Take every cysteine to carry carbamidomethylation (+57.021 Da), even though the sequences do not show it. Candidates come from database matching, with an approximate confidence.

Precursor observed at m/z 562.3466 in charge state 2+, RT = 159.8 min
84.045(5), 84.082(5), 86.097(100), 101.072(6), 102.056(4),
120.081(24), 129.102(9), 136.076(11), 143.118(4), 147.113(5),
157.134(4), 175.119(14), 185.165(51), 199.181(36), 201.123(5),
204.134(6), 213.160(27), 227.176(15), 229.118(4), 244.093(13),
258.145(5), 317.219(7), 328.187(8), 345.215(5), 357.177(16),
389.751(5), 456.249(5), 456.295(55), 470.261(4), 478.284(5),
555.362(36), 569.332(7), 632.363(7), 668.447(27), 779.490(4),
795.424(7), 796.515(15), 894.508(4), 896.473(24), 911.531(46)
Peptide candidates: {"VLDQLVPALR": "99%"}
Elemental formula: C51H90N14O14
Theoretical neutral mass: 1122.6761 Da
Cleavages seen: 6 of 9
Neutral mass: 1122.679 Da
Residues the ladder does not order: V1-L2, P7-L9
Ion assignments: immonium Q-17 = 84.045, immonium L/I = 86.097, immonium Q = 101.072, y1 = 175.119, a2 = 185.165, LD-28 internal = 201.123, b2 = 213.160, LD internal = 229.118, DQ internal = 244.093, b3 = 328.187, LDQ internal = 357.177, b4 = 456.249, y4 = 456.295, LDQL internal = 470.261, y5 = 555.362, b5 = 569.332, y6 = 668.447, y8-17 = 894.508, y8 = 911.531

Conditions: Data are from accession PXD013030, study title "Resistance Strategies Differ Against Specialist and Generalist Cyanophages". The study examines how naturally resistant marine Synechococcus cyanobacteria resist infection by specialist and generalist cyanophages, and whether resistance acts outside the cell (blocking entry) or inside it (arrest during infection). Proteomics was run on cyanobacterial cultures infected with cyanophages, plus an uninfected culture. Digestion of the proteins employed trypsin. Note that the data were acquired on Q Exactive with HCD fragmentation.